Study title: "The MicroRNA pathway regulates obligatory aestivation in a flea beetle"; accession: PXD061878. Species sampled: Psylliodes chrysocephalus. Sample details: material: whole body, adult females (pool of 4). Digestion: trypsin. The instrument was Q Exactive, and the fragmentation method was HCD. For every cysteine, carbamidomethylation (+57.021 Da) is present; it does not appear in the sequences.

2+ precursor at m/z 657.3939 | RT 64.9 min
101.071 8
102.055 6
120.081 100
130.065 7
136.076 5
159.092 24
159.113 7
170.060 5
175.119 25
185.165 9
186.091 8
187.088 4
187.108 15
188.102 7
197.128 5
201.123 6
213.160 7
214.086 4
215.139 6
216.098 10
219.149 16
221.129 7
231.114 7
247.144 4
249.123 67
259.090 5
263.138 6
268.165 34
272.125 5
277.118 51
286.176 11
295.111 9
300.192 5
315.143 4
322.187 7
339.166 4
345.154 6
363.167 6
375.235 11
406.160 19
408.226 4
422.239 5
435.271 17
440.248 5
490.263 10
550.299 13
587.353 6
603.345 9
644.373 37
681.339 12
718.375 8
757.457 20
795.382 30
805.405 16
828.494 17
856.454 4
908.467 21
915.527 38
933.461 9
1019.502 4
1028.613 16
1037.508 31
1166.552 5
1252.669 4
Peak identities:
175.119 → y1
587.353 → y5
644.373 → y6
757.457 → y7
828.494 → y8
915.527 → y9
1028.613 → y10
187.108 → b2
286.176 → b3
268.165 → b3-H2O
159.113 → a2
300.192 → int(SVL)
102.055 → E immonium
Proposed peptide: VSVLSALGAEIVR
ID confidence: very strong, 99%
Error: +1.4 ppm
Share of listed intensity explained: 27%
Bond coverage: 8 of 12
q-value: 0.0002
Protein match: Cystathionine beta-synthase (PSYICH_LOCUS10990, A0A9P0D205)
Protein positions: 169-181
Species: Psylliodes chrysocephalus
Observed mass: 1312.773 Da
Residues whose order the peaks leave open: V1-S2, A9-V12
Apparently also in the isolation window: NTFNTFWQQSDIDLSR [z=3] - b2 216.098, b3 363.167, y3 375.235, y4 490.263, y5 603.345, y6 718.375, y7 805.405, y8 933.461